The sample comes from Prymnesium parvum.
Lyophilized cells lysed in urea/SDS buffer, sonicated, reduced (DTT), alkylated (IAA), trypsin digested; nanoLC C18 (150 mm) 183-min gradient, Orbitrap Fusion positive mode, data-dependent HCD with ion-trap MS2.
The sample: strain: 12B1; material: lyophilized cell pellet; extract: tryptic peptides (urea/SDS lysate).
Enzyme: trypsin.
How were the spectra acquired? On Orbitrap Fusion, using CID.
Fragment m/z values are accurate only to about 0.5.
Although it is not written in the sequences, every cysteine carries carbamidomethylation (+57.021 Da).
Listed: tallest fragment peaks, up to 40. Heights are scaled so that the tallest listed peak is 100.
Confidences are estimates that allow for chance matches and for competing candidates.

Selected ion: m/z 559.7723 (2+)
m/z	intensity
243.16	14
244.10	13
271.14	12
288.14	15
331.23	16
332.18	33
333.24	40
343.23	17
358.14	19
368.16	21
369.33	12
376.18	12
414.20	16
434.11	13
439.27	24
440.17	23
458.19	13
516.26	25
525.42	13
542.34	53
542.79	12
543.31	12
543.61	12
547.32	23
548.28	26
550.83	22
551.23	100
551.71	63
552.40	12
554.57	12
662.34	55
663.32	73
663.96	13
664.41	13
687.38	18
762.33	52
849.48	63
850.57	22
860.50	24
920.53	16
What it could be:
  AGAASVDGDSLR [probable]
Modifications: none | Formula: C44H75N15O19 | Share of listed intensity explained: 31% | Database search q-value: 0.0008 | Residues whose order the peaks leave open: A1-A4, G8-S10, L11-R12
Annotated peaks:
y2 288.14
y5 547.32
y6 662.34
b4 271.14
b5 358.14
b6-18 439.27
a4 243.16
prec-18^2 551.23
prec-17^2 551.71